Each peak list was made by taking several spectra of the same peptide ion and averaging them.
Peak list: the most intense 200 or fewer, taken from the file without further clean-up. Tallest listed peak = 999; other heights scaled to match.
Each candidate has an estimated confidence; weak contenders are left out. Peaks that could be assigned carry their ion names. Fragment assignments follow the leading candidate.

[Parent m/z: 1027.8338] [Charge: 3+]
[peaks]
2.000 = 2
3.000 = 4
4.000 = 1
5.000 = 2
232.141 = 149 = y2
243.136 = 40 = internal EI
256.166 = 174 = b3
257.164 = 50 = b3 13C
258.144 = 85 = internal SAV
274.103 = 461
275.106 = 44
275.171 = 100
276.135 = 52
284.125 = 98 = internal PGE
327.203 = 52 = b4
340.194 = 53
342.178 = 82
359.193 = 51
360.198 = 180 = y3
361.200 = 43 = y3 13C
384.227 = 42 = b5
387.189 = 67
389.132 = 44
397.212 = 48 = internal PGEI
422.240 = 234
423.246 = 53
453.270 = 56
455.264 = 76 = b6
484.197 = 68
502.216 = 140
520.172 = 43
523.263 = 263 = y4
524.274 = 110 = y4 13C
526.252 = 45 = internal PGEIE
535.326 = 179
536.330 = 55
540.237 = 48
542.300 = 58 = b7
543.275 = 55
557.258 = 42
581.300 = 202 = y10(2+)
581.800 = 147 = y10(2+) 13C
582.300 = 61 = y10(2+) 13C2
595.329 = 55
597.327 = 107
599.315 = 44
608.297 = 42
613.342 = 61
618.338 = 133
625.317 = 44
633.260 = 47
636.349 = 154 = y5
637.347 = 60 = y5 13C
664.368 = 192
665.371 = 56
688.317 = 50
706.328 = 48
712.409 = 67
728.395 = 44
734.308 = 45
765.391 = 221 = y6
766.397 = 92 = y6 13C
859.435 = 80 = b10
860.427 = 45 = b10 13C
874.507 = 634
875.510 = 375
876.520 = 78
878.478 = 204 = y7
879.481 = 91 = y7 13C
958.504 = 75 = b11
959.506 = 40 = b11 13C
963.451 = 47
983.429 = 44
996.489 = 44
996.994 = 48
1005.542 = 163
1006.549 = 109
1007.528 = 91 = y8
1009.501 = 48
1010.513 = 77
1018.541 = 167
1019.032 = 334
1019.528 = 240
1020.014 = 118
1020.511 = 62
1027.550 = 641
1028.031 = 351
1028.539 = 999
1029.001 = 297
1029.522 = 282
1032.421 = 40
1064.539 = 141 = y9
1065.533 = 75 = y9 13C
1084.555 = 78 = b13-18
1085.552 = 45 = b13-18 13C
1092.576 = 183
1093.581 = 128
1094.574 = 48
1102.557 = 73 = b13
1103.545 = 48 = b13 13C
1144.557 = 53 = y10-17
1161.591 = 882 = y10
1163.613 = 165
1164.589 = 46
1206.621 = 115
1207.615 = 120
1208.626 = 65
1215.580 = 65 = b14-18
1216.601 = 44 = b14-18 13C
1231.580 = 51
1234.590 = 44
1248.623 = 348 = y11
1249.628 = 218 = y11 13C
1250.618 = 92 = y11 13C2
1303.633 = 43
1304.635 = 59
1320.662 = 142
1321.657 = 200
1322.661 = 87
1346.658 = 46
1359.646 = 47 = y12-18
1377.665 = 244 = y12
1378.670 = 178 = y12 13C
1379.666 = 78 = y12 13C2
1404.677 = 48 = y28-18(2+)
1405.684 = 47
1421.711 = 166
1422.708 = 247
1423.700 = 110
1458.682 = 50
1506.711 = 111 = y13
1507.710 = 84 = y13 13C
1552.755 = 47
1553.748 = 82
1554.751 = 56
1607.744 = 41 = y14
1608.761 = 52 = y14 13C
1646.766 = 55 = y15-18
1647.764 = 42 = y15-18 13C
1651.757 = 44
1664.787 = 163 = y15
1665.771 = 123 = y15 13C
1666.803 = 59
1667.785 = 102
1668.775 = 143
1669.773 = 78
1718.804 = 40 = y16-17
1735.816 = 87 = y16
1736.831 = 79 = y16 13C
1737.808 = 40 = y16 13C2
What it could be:
1) AIAAGASAVM(ox)VGSMLAGTEESPGEIELYQGR: more likely than not, 80%
2) (pam)-IAAGASAVM(ox)VGSMLAGTEESPGEIELYQGR: less likely, 10%
The fragments do not clearly separate these candidates.

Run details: The sample was obtained from Escherichia coli. How were the ions fragmented? By HCD.